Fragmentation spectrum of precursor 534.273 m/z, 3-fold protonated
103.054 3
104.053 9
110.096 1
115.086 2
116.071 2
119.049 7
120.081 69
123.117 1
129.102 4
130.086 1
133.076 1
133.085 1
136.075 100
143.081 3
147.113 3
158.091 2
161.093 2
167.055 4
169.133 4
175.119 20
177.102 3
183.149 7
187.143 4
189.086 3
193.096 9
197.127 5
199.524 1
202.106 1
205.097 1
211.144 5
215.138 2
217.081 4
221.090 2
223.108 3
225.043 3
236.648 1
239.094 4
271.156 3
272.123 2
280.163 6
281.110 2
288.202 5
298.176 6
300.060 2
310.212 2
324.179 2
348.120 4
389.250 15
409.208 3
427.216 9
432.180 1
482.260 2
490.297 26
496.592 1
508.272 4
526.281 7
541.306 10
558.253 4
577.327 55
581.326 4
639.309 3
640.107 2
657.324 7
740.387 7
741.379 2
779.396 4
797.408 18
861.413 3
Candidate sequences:
1) VPLSEMFGYSTTLR, probability 99%
Elemental formula: C72H113N17O22S | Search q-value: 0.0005 | Order not fixed by the main ion series: V1-P2, S4-E5
Fragment assignments: 104.053 immonium M, 120.081 immonium F, 136.075 immonium Y, 158.091 y1-NH3, 161.093 int. ST-CO, 169.133 a2, 175.119 y1, 177.102 int. FG-CO, 183.149 int. PL-CO, 187.143 int. TL-CO, 189.086 int. ST, 193.096 int. GY-CO, 197.127 b2, 205.097 int. FG, 211.144 int. PL, 215.138 int. TL, 217.081 int. SE, 221.090 int. GY, 236.648 y4-H2O²⁺, 280.163 y5-H2O²⁺, 288.202 y2, 298.176 int. PLS, 310.212 b3, 348.120 int. SEM, 389.250 y3, 427.216 int. PLSE, 490.297 y4, 508.272 b5-H2O, 526.281 b5, 558.253 int. PLSEM, 577.327 y5, 639.309 b6-H2O, 657.324 b6, 740.387 y6, 779.396 y7-H2O, 797.408 y7, 861.413 b8

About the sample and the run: Digestion of the proteins employed trypsin. Instrument: Q Exactive. Charge deconvolution was applied to those fragments whose charge was readable.